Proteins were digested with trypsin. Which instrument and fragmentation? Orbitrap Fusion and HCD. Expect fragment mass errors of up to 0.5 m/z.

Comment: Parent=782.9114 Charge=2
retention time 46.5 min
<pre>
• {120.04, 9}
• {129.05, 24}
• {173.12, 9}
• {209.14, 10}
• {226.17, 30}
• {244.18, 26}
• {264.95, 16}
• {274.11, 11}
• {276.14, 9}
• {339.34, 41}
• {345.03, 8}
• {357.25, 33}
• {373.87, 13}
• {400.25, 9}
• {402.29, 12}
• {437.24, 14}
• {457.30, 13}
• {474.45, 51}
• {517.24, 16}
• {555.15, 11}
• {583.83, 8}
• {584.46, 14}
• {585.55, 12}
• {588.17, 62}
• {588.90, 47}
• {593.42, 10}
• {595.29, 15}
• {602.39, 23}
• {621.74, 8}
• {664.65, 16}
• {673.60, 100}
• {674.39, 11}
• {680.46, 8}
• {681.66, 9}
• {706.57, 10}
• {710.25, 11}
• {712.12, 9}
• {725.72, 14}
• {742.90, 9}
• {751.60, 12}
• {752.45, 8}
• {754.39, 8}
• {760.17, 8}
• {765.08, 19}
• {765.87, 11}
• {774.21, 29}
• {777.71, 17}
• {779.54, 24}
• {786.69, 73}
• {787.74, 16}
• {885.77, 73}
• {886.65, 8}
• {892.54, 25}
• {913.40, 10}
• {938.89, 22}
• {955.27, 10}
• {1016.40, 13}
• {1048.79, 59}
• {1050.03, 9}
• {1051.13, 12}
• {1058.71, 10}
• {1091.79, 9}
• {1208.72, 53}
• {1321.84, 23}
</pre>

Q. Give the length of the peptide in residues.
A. 13 residues in total.

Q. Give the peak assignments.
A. y6 673.60 | y7 786.69 | y8 885.77 | y9 1048.79 | y10 1208.72 | y4 474.45 | b3-H2O 339.34 | b3 357.25 | b2-H2O 226.17 | precursor-H2O++ 774.21 | b2 244.18 | b7 892.54 | b6 779.54 | y11 1321.84 | y5 602.39 | y7 13C 787.74 | b4 517.24 | y5-H2O 584.46 | y12++ 725.72 | y4-NH3 457.30 | y2 276.14 | b9 1091.79 | y8 13C 886.65 | b5 680.46

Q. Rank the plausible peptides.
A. DKLC(+57.02)YVIAQPTTR - firm, 99%

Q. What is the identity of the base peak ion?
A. Peak m/z 673.60 -> y6: the last 6 residues (AQPTTR), charge 1+.